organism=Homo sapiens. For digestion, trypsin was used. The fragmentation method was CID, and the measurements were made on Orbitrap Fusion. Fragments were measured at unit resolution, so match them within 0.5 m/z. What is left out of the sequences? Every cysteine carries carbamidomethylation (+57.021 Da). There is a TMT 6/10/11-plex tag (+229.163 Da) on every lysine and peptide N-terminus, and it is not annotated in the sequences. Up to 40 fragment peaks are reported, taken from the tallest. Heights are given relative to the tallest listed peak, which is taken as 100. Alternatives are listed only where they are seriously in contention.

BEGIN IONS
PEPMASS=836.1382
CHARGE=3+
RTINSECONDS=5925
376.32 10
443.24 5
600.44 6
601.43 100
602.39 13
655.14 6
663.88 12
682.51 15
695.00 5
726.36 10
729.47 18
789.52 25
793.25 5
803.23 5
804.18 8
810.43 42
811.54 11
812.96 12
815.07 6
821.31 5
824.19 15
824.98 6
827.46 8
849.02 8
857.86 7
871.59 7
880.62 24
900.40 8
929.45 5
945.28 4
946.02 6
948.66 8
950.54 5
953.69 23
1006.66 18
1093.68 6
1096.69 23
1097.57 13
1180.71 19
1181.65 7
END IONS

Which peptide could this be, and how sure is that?
  VNPAAQPVSSPAQTSLQPGAK 0.99

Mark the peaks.
601.43 y4 | 810.43 b6 | 789.52 b14²⁺ | 880.62 b16-H2O²⁺ | 953.69 b17²⁺ | 1180.71 b10 | 729.47 y5 | 1006.66 b8 | 824.19 b15-H2O²⁺ | 682.51 b5 | 602.39 y4 isotope | 663.88 y11²⁺ | 811.54 b6 isotope | 376.32 y1 | 849.02 y15²⁺ | 948.66 y17²⁺ | 1181.65 b10 isotope | 1093.68 b9 | 443.24 b2 | 929.45 y7

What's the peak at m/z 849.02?
m/z 849.02 is y15²⁺: the last 15 residues (PVSSPAQTSLQPGAK), charge 2+.

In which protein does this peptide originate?
Neuron navigator 2 (NAV2, Q8IVL1), residues 1293 to 1313.